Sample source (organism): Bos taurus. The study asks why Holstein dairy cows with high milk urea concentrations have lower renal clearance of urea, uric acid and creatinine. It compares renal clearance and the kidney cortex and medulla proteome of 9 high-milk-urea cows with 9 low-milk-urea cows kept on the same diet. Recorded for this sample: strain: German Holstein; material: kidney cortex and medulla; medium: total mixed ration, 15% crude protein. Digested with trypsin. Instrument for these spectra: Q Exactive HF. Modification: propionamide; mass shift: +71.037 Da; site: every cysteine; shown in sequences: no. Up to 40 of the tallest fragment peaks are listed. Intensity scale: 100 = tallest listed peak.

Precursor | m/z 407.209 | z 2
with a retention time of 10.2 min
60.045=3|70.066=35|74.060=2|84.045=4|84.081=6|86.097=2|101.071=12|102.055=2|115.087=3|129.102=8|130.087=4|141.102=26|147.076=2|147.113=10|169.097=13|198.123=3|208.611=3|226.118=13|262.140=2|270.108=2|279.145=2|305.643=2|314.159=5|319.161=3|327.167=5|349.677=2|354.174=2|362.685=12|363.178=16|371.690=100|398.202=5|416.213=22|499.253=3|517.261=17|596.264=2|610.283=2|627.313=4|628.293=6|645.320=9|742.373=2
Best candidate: APQTPGDK (confidence 99%)
PTMs: none; Calculated mass: 812.4028 Da; Backbone bonds with an ion: 7 of 7; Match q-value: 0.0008; Protein: Amine oxidase (AOC1, Q3MHQ1); Species: Bos taurus; Peptide ends: one end was not made by the enzyme
Fragment assignments: 70.066 immonium P; 74.060 immonium T; 84.045 immonium Q-NH3; 84.081 immonium K-NH3; 101.071 immonium Q; 129.102 y_1-H2O; 130.087 y_1-NH3; 141.102 a_2; 147.113 y_1; 169.097 b_2; 198.123 int. PQ-CO; 208.611 y_4 2+; 226.118 int. PQ; 262.140 y_2; 270.108 int. PGD; 279.145 b_3-H2O; 314.159 y_6-H2O 2+; 319.161 y_3; 327.167 int. PQT; 362.685 y_7-H2O 2+; 363.178 y_7-NH3 2+; 371.690 y_7 2+; 398.202 b_4; 416.213 y_4; 499.253 y_5-H2O; 517.261 y_5; 596.264 int. PQTPGD; 627.313 y_6-H2O; 628.293 y_6-NH3; 645.320 y_6; 742.373 y_7